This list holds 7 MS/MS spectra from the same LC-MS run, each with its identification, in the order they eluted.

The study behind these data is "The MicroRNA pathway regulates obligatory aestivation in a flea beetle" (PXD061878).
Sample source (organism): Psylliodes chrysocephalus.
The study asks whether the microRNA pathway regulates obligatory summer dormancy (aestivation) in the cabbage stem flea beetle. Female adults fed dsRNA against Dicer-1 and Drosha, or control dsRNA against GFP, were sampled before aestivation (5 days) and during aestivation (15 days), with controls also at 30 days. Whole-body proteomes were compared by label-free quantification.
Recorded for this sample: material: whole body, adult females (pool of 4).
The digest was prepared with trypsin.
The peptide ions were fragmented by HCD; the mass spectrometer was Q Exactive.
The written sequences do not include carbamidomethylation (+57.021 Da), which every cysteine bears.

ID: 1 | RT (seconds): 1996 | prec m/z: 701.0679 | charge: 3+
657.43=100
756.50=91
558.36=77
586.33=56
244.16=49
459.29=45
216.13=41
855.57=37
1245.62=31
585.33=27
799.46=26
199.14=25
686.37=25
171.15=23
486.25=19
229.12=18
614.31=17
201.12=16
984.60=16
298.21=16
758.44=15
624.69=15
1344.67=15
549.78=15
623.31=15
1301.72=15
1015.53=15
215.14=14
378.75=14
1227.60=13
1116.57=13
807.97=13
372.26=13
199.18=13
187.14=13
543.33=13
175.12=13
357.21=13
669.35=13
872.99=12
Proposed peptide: IDKEVTITDTEVVVVSKPK at M+1
Est. probability: 0.99
From protein: Smoothelin domain-containing protein (PSYICH_LOCUS10313, A0A9P0CW00)
Observed mass: 2100.182 Da (M+1 peak)
Ions assigned: y2 244.16 | y3 372.26 | y4 459.29 | y5 558.36 | y6 657.43 | y7 756.50 | y7++ 378.75 | y8 855.57 | y9 984.60 | y10++ 543.33 | y12 1301.72 | y14++ 758.44 | y15++ 807.97 | y17+++ 624.69 | b2 229.12 | b3 357.21 | b4 486.25 | b5 585.33 | b6 686.37 | b7 799.46 | b9 1015.53 | b10 1116.57 | b11 1245.62 | b11++ 623.31 | b12 1344.67 | b6-NH3 669.35 | b10-H2O++ 549.78 | b11-H2O 1227.60 | b11-H2O++ 614.31 | a2 201.12 | internal VV-CO 171.15 | internal TI-CO 187.14 | internal VV 199.14 | internal TI 215.14 | internal SK 216.13 | internal VVV 298.21 | b5 13C 586.33

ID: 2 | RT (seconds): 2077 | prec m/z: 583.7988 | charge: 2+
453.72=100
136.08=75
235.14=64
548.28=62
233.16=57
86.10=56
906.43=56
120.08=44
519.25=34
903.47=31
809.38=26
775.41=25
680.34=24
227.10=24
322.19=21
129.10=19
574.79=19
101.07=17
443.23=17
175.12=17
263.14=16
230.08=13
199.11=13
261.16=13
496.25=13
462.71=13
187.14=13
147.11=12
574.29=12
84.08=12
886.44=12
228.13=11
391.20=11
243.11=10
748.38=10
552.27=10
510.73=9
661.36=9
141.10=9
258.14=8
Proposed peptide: YVQNIPEFR at M+1
Est. probability: 0.90
From protein: Presequence protease, mitochondrial (PSYICH_LOCUS6277, A0A9P0CNM9)
Observed mass: 1165.583 Da (M+1 peak)
Ions assigned: y1 175.12 | y2 322.19 | y4 548.28 | y6 775.41 | y7 903.47 | b2 263.14 | b3 391.20 | y7-NH3 886.44 | y7-H2O++ 443.23 | a2 235.14 | prec-NH3++ 574.79 | internal PE-CO 199.11 | internal PE 227.10 | internal VQ 228.13 | L/I immonium 86.10 | Q immonium 101.07 | F immonium 120.08 | Y immonium 136.08

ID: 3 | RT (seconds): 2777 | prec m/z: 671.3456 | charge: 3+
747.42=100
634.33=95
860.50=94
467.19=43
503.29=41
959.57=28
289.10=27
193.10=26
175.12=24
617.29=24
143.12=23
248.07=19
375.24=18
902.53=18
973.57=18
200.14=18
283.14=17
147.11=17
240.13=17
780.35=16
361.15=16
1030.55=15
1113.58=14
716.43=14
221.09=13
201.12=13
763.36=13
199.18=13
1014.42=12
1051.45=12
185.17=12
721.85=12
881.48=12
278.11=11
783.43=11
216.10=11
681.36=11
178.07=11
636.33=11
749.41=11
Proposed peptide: EKDYVQCQVLLMQTVR at M+2
Est. probability: 0.99
From protein: Uncharacterized protein (PSYICH_LOCUS15502, A0A9P0DDX2)
Observed mass: 2011.015 Da (M+2 peak)
Ions assigned: y1 175.12 | y3 375.24 | y4 503.29 | y5 634.33 | y6 747.42 | y7 860.50 | y8 959.57 | b6 763.36 | b8 1051.45 | b2-H2O 240.13 | b5-H2O 617.29 | internal TV 201.12 | internal QC 289.10 | internal MQT 361.15

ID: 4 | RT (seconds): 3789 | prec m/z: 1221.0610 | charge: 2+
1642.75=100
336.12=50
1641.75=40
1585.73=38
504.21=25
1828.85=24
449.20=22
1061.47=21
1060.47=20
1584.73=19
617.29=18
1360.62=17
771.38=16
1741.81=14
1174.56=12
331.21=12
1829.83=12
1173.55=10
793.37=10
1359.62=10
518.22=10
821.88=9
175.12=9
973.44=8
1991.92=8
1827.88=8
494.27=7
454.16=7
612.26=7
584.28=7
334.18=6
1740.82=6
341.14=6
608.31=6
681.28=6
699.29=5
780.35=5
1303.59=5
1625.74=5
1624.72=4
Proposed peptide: DGYLYSVGPQGEISSDYNYGVR at M+2
Est. probability: 0.90
Next best: DGYLYSVGPQ[Deamidated]GEISSDYNYGVR at M+1 [0.05]
From protein: Uncharacterized protein (PSYICH_LOCUS3281, A0A9P0CEZ3)
Observed mass: 2440.107 Da (M+2 peak)
Ions assigned for the leading candidate: y1 175.12 | y3 331.21 | y4 494.27 | y5 608.31 | y6 771.38 | y8 973.44 | y9 1060.47 | y10 1173.55 | y12 1359.62 | y14 1584.73 | y15 1641.75 | y16 1740.82 | b3 336.12 | b4 449.20 | b5 612.26 | b6 699.29 | y15-NH3 1624.72 | b6-H2O 681.28 | b7-H2O 780.35 | a5 584.28 | internal GYL 334.18 | y9 13C 1061.47 | y10 13C 1174.56 | y12 13C 1360.62 | y14 13C 1585.73 | y15 13C 1642.75 | y16 13C 1741.81

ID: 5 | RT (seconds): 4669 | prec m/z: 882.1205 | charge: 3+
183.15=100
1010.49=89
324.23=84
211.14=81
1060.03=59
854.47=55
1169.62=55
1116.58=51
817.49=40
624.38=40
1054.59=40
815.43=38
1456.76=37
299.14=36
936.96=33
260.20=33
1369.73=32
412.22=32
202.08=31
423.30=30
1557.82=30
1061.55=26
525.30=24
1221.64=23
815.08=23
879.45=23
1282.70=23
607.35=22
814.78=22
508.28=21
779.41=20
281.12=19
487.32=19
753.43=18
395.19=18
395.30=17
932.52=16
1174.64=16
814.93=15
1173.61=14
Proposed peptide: NSPILVFDEATSSLDSITEHNILK at M+1
Est. probability: 0.99
From protein: Iron-sulfur clusters transporter ABCB7, mitochondrial (PSYICH_LOCUS5968, A0A9P0GD16)
Observed mass: 2643.340 Da (M+1 peak)
Ions assigned: y2 260.20 | y4 487.32 | y6 753.43 | y7 854.47 | y9 1054.59 | y10 1169.62 | y11 1282.70 | y12 1369.73 | y13 1456.76 | y14 1557.82 | y14++ 779.41 | y15++ 814.93 | y16++ 879.45 | y17++ 936.96 | y18++ 1010.49 | y19++ 1060.03 | y20++ 1116.58 | y22++ 1221.64 | b2 202.08 | b3 299.14 | b4 412.22 | b5 525.30 | b3-H2O 281.12 | b4-NH3 395.19 | b5-NH3 508.28 | internal PI-CO 183.15 | internal PI 211.14 | internal PIL 324.23 | internal PILV 423.30

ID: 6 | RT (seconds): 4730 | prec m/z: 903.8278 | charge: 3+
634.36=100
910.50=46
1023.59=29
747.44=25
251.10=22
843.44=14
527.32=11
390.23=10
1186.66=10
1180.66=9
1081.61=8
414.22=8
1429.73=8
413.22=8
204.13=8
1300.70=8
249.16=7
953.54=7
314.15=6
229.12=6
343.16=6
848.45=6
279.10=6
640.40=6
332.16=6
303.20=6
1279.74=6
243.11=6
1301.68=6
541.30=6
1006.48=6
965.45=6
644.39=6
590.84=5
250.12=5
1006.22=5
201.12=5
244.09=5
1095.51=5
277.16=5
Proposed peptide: IKN[Deamidated]GILNQAQVVENYLYIPFSVGK at M+1
Est. probability: 0.90
From protein: Apolipophorin (PSYICH_LOCUS3168, A0A9P0CET2)
Observed mass: 2708.462 Da (M+1 peak)
Ions assigned: y2 204.13 | y3 303.20 | y4 390.23 | y6 634.36 | y7 747.44 | y8 910.50 | y9 1023.59 | y10 1186.66 | y11 1300.70 | y12 1429.73 | b5 527.32 | b6 640.40 | b9 953.54 | b10 1081.61 | b10++ 541.30 | b11 1180.66 | b11++ 590.84 | b12 1279.74 | b15++ 843.44 | internal VE-CO 201.12 | internal VE 229.12 | internal NQ 243.11 | internal EN 244.09 | internal YL-CO 249.16 | internal YL 277.16 | internal NQA 314.15 | internal PFS 332.16 | internal VEN 343.16

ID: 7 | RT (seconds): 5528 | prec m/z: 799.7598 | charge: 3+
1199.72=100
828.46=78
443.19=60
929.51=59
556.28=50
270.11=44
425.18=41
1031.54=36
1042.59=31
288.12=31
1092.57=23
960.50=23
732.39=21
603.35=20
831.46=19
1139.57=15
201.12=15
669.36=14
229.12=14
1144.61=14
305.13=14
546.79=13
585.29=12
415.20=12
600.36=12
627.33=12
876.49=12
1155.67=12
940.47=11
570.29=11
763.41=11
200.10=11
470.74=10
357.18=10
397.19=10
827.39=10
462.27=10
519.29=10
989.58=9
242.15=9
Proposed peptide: VEQDINQLAQLLAEVESQLQK at M+1
Est. probability: 0.99
From protein: Nucleoporin p58/p45 (PSYICH_LOCUS12075, A0A9P0D8Z7)
Observed mass: 2396.258 Da (M+1 peak)
Ions assigned: y5 603.35 | y6 732.39 | y7 831.46 | y8 960.50 | y9 1031.54 | y10 1144.61 | b2 229.12 | b3 357.18 | b5 585.29 | b7 827.39 | b8 940.47 | b10 1139.57 | a2 201.12